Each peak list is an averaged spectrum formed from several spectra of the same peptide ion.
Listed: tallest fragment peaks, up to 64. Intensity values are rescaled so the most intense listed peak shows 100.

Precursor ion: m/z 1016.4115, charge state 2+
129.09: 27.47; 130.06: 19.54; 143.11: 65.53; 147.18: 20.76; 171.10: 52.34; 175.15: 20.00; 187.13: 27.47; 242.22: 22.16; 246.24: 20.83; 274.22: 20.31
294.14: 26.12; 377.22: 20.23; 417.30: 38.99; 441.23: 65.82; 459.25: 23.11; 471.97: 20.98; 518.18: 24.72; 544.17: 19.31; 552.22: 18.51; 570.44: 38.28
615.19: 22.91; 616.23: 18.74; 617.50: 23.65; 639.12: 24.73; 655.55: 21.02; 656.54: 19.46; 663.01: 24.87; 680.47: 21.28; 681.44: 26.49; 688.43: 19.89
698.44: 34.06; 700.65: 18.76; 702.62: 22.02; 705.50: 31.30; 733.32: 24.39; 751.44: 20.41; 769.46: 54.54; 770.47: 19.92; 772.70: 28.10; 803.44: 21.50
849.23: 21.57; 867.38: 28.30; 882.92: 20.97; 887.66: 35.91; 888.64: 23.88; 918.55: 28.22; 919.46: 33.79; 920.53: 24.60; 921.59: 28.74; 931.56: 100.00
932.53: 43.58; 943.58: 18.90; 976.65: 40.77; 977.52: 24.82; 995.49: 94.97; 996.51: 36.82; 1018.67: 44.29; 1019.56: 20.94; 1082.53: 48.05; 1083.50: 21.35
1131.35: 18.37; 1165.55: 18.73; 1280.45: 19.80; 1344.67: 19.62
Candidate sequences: {"AVADDDTDM[Oxidation]SPEAQEFM[Oxidation]K": "99%"}
Share of listed intensity explained: 43%
Residues the ladder does not order: A1-V2, D4-T7, P11-E12
Fragment annotation:
129.09: 27.47 y1-H2O; 130.06: 19.54 unknown; 143.11: 65.53 a2; 147.18: 20.76 y1; 171.10: 52.34 b2; 175.15: 20.00 unknown; 187.13: 27.47 unknown; 242.22: 22.16 b3; 246.24: 20.83 unknown; 274.22: 20.31 unknown
294.14: 26.12 y2; 377.22: 20.23 unknown; 417.30: 38.99 unknown; 441.23: 65.82 y3; 459.25: 23.11 unknown; 471.97: 20.98 unknown; 518.18: 24.72 unknown; 544.17: 19.31 unknown; 552.22: 18.51 y4-H2O; 570.44: 38.28 y4
615.19: 22.91 unknown; 616.23: 18.74 unknown; 617.50: 23.65 unknown; 639.12: 24.73 unknown; 655.55: 21.02 unknown; 656.54: 19.46 unknown; 663.01: 24.87 unknown; 680.47: 21.28 unknown; 681.44: 26.49 unknown; 688.43: 19.89 b7
698.44: 34.06 y5; 700.65: 18.76 unknown; 702.62: 22.02 unknown; 705.50: 31.30 unknown; 733.32: 24.39 unknown; 751.44: 20.41 y6-H2O; 769.46: 54.54 y6; 770.47: 19.92 y6+i; 772.70: 28.10 unknown; 803.44: 21.50 b8
849.23: 21.57 unknown; 867.38: 28.30 unknown; 882.92: 20.97 unknown; 887.66: 35.91 unknown; 888.64: 23.88 unknown; 918.55: 28.22 unknown; 919.46: 33.79 unknown; 920.53: 24.60 unknown; 921.59: 28.74 unknown; 931.56: 100.00 y16²⁺
932.53: 43.58 unknown; 943.58: 18.90 unknown; 976.65: 40.77 unknown; 977.52: 24.82 unknown; 995.49: 94.97 y8; 996.51: 36.82 y8+i; 1018.67: 44.29 unknown; 1019.56: 20.94 unknown; 1082.53: 48.05 y9; 1083.50: 21.35 y9+i
1131.35: 18.37 unknown; 1165.55: 18.73 unknown; 1280.45: 19.80 unknown; 1344.67: 19.62 y11

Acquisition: In terms of species, the sample is from Zea mays. The spectra were recorded with HCD fragmentation. Fragment m/z values are accurate only to about 0.5.